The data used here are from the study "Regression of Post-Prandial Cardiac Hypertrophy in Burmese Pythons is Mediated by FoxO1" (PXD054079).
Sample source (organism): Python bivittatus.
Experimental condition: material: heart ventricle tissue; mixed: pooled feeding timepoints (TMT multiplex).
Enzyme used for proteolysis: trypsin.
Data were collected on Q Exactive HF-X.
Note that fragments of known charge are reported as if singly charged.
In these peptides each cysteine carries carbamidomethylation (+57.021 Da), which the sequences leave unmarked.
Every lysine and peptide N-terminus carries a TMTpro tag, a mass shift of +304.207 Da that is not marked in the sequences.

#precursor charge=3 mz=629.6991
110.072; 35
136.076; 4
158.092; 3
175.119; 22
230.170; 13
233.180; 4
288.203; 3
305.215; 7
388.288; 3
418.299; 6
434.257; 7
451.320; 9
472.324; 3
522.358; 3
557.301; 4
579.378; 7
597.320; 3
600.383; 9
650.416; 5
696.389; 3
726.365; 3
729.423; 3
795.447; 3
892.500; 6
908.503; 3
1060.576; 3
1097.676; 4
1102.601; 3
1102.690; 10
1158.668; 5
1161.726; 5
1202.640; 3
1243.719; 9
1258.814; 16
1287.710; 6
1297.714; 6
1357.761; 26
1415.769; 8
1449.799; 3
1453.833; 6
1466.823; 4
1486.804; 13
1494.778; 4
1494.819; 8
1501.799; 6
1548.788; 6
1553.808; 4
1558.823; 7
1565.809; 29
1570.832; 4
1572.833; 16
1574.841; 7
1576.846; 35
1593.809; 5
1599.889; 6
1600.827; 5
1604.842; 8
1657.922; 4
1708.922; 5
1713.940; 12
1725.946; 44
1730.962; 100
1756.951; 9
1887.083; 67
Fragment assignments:
136.076: imm Y
158.092: y1-NH3
175.119: y1
288.203: y2
305.215: whole tag
434.257: b1
472.324: y4
597.320: b2
600.383: y5
726.365: b3
729.423: y6
1158.668: b4
1161.726: y7
1287.710: b5
1415.769: b6
1453.833: y9
1486.804: b7
1599.889: b8
1887.083: prec
Best hit: EYEKEQALIR
Confidence: 0.99
Mods: only the fixed ones | Molecular formula: C72[13C]14H141N17[15N]4O25 | Source protein: Titin (TTN, A0A9F5I8Y1) | Organism: Python bivittatus | Order taken from the database: none